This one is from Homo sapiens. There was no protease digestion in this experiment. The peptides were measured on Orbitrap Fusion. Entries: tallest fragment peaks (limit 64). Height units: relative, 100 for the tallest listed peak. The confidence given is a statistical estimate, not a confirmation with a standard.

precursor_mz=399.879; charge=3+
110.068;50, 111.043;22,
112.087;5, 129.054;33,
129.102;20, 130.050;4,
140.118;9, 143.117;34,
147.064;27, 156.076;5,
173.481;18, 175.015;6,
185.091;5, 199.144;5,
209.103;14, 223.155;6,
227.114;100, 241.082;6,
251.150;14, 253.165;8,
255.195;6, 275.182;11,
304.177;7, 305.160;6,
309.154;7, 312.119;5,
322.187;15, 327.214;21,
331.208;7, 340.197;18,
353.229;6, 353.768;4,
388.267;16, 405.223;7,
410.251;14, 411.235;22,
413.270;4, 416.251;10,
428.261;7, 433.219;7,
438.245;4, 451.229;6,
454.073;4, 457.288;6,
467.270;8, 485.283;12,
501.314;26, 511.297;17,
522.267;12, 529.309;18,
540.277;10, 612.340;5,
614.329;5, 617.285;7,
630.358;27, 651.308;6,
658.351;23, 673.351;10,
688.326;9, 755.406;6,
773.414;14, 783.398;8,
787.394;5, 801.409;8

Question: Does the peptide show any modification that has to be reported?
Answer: No, there is none to report.

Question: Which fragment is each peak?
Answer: {"227.114": "y2", "340.197": "y3", "411.235": "y4", "540.277": "y5", "327.214": "b3", "428.261": "b4", "529.309": "b5", "658.351": "b6", "787.394": "b7", "209.103": "y2-H2O", "322.187": "y3-H2O", "522.267": "y5-H2O", "651.308": "y6-H2O", "410.251": "b4-H2O", "511.297": "b5-H2O", "143.117": "a2", "501.314": "a5", "630.358": "a6", "451.229": "internal-EALH", "112.087": "Imm-R-NH3"}

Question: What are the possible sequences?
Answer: {"GLRTTEEALHA": "99%"}

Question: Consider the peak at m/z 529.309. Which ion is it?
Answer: The annotation at m/z 529.309 is b5, which stands for the first 5 residues (GLRTT), charge 1+.

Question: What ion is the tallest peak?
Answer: At m/z 227.114 the ion is y2, which denotes the last 2 residues (HA), charge 1+.

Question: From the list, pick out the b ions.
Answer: b3, b4, b5, b6 and b7.

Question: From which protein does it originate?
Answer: NADH dehydrogenase [ubiquinone] 1 alpha subcomplex subunit 13 (NDUFA13, Q9P0J0), residues 126 to 136.